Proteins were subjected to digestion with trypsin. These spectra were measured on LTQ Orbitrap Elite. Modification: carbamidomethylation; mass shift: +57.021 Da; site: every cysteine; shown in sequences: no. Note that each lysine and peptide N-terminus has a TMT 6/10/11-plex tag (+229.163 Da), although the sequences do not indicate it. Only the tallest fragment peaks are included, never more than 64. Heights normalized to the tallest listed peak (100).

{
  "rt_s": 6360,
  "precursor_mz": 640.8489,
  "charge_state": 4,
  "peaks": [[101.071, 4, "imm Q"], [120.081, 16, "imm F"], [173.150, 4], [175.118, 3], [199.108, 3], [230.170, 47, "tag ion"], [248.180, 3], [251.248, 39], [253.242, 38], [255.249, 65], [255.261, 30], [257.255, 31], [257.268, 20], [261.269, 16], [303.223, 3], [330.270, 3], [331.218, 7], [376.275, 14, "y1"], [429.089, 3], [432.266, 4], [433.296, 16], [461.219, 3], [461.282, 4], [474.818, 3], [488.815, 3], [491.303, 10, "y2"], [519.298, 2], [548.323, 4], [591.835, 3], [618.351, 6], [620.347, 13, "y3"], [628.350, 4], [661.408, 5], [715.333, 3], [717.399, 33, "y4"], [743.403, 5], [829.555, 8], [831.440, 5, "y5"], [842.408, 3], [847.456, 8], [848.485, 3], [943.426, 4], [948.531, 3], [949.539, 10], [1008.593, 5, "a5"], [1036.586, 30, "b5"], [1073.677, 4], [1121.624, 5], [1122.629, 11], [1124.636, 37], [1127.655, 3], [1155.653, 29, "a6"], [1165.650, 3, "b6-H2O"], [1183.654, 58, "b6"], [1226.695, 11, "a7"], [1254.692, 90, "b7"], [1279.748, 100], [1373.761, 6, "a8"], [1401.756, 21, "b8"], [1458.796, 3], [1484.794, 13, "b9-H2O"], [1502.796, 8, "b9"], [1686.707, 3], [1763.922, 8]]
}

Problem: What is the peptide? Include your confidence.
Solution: KTCTSFAFTQVNPEDK
Estimated confidence: 95%